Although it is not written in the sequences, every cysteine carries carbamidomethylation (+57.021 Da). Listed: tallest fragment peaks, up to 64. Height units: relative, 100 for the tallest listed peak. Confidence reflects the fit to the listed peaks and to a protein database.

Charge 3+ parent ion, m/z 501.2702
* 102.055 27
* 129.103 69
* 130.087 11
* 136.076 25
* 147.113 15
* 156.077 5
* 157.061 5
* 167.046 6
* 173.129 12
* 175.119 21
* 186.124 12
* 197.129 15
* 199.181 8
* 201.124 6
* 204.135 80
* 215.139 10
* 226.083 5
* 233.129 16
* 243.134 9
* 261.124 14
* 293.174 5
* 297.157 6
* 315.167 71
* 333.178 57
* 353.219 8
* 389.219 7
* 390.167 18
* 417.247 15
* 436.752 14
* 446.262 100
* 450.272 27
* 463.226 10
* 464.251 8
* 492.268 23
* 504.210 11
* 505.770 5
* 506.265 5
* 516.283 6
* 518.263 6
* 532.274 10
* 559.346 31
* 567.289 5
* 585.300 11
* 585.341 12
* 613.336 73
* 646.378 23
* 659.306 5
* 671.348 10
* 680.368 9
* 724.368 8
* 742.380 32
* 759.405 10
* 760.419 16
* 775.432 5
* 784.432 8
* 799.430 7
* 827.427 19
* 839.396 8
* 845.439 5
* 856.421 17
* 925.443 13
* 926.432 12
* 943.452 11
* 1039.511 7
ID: (pyro)-ELKPYENSLIEGK - 99%
Calculated monoisotopic mass: 1500.7824 Da
Precursor neutral mass: 1500.789 Da
Matched peaks:
* 102.055 27 = Imm-E
* 129.103 69 = y1-H2O
* 130.087 11 = y1-NH3
* 136.076 25 = Imm-Y
* 147.113 15 = y1
* 156.077 5 = ?
* 157.061 5 = ?
* 167.046 6 = ?
* 173.129 12 = int(SL-CO)
* 175.119 21 = ?
* 186.124 12 = y2-H2O
* 197.129 15 = a2
* 199.181 8 = ?
* 201.124 6 = int(SL)
* 204.135 80 = y2
* 215.139 10 = int(IE-CO)
* 226.083 5 = ?
* 233.129 16 = int(PY-CO)
* 243.134 9 = int(IE)
* 261.124 14 = int(PY)
* 293.174 5 = ?
* 297.157 6 = ?
* 315.167 71 = y3-H2O
* 333.178 57 = y3
* 353.219 8 = b3
* 389.219 7 = int(KPY)
* 390.167 18 = int(PYE)
* 417.247 15 = ?
* 436.752 14 = ?
* 446.262 100 = y4
* 450.272 27 = b4
* 463.226 10 = b8-H2O^2+
* 464.251 8 = y12^3+
* 492.268 23 = ?
* 504.210 11 = int(PYEN)
* 505.770 5 = ?
* 506.265 5 = ?
* 516.283 6 = ?
* 518.263 6 = int(KPYE)
* 532.274 10 = ?
* 559.346 31 = y5
* 567.289 5 = ?
* 585.300 11 = ?
* 585.341 12 = a5
* 613.336 73 = b5
* 646.378 23 = y6
* 659.306 5 = ?
* 671.348 10 = ?
* 680.368 9 = ?
* 724.368 8 = b6-H2O
* 742.380 32 = b6
* 759.405 10 = ?
* 760.419 16 = y7
* 775.432 5 = ?
* 784.432 8 = ?
* 799.430 7 = ?
* 827.427 19 = ?
* 839.396 8 = b7-NH3
* 845.439 5 = ?
* 856.421 17 = b7
* 925.443 13 = b8-H2O
* 926.432 12 = b8-NH3
* 943.452 11 = b8
* 1039.511 7 = b9-NH3

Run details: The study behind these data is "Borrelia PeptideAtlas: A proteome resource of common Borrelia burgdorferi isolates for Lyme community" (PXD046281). Material from Borreliella burgdorferi was analysed. Conditions of this sample: run type: fraction series; strain: B31-5A4; extract: total proteome, high pH reversed-phase fractionation; fraction: fraction 12.